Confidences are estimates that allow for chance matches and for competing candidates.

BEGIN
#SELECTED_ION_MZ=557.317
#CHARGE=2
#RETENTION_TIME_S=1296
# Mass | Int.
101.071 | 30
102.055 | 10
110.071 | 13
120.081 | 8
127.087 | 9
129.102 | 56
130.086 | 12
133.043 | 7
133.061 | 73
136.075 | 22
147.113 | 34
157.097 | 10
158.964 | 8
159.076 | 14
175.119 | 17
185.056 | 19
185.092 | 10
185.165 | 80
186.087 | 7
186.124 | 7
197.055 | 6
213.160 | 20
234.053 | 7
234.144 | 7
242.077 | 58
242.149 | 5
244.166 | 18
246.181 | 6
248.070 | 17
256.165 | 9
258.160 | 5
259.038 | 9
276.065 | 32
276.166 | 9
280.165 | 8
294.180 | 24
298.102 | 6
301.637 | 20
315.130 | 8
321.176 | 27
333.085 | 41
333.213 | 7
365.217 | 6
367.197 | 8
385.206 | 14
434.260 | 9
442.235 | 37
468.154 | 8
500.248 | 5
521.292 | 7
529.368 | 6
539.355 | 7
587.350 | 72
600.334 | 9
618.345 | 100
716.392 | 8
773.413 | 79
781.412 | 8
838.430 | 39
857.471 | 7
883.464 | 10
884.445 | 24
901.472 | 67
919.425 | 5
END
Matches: {"VIQGEPTLTR": "secure"}
PTMs: none; Bonds covered: 6 of 9; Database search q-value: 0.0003; Measured neutral mass: 1112.619 Da; Residues whose order the peaks leave open: V1-I2, P6-L8
Fragment matches: Q immonium 101.071; E immonium 102.055; y1 175.119; a2 185.165; b2 213.160; y2 276.166; y5 2+ 294.180; int QGE 315.130; y8-H2O 2+ 442.235; y5 587.350; y6 716.392; y7 773.413; y8-H2O 883.464; y8-NH3 884.445; y8 901.472
Probable second peptide in the scan: DC(cam)GYPSISSK (2+), giving y1 147.113; y2 234.144; b2 276.065; y3 321.176; b3 333.085; y4 434.260; y5 521.292; y6 618.345; y7 781.412; y8 838.430

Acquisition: Organism of origin: Xenopus laevis. Recorded for this sample: material: calvaria bone (frontoparietal); time: stage NF60 (metamorphic tadpole). Digestion: trypsin. Acquired on Q Exactive HF-X with HCD.